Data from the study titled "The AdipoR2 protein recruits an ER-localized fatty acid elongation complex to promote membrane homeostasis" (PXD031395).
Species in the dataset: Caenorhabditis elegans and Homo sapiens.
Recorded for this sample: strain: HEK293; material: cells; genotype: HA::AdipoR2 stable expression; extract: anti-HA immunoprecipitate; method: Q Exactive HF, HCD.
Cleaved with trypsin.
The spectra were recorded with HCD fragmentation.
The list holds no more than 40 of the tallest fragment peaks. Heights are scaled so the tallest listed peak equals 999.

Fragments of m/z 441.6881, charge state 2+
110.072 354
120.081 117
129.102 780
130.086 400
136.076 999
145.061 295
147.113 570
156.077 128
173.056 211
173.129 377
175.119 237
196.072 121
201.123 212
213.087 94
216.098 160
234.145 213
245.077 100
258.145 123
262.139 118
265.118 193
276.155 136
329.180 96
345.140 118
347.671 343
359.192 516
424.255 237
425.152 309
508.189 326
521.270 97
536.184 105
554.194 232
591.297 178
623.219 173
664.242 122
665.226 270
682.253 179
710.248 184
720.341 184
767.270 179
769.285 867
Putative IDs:
  LSQEC[+45.9877]EK: 99%
Modified residues: methylthio (MMTS) blocking on C5
Calculated monoisotopic mass: 881.3623 Da
Mass error: -0.7 ppm
Cleavages seen: 6 of 6
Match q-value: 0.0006
Protein: Heat shock 70 kDa protein 4 (HSPA4, P34932)
Organism: Homo sapiens
Explained peaks: y1-H2O = 129.102; y1-NH3 = 130.086; y1 = 147.113; a2 = 173.129; b2 = 201.123; y2-H2O = 258.145; y2 = 276.155; b3 = 329.180; int. SQE = 345.140; y3 = 425.152; y4-H2O = 536.184; y4 = 554.194; y5-H2O = 664.242; y5-NH3 = 665.226; y5 = 682.253; y6 = 769.285